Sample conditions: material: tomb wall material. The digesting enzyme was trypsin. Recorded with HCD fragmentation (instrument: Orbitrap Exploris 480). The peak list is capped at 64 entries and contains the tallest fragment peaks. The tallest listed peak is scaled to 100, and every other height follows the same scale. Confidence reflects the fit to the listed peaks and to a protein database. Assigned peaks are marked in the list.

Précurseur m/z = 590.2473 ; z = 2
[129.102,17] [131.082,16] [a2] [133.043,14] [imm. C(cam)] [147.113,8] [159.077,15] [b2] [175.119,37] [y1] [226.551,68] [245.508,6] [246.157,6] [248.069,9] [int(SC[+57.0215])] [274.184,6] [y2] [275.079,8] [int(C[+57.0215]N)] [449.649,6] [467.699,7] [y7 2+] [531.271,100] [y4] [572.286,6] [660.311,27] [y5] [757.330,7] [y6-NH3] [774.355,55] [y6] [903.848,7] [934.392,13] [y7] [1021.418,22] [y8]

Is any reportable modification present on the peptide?
Yes, carbamidomethylation on C4 and carbamidomethylation on C8.

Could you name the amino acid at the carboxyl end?
Arginine (R)

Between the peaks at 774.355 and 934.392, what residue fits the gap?
For a gap of 160.037, the match is cysteine (C) with carbamidomethylation, with residue mass 160.031.

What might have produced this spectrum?
ASSC[+57.0215]NEPC[+57.0215]VR, confident, 99%

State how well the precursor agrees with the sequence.
Theory gives m/z 590.2477; the error is then -0.7 ppm.

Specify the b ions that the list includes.
b2.

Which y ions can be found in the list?
y1, y2, y4, y5, y6, y7 and y8.

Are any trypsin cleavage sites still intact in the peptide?
Zero.